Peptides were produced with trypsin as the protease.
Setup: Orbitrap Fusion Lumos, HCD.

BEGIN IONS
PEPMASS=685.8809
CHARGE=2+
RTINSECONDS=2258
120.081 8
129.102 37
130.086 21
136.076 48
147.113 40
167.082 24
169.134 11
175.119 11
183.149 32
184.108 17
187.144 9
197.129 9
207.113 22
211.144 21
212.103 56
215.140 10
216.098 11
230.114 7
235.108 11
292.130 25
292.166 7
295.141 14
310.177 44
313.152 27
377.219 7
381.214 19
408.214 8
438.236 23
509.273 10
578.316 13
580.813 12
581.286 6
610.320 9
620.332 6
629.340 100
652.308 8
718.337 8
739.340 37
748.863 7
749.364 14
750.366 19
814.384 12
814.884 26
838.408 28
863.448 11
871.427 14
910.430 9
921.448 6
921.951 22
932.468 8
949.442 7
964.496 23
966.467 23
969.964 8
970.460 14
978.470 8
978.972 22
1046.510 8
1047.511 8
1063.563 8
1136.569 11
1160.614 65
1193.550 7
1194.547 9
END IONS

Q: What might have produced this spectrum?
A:
1) LPPVTLGDGISSSK (confident, 99%)

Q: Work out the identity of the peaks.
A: 129.102: y1-H2O, 130.086: y1-NH3, 147.113: y1, 183.149: a2, 211.144: b2, 408.214: y4, 578.316: y6, 580.813: y12 2+, 620.332: y13-H2O 2+, 629.340: y13 2+, 750.366: y8, 863.448: y9, 964.496: y10, 1063.563: y11, 1160.614: y12
Apparently also in the isolation window: SFGLQVSAAGYDR, 2+, precursor 685.84. Ions: 175.119: y1, 235.108: b2, 292.130: b3, 652.308: y6, 739.340: y7, 838.408: y8, 966.467: y9, 1136.569: y11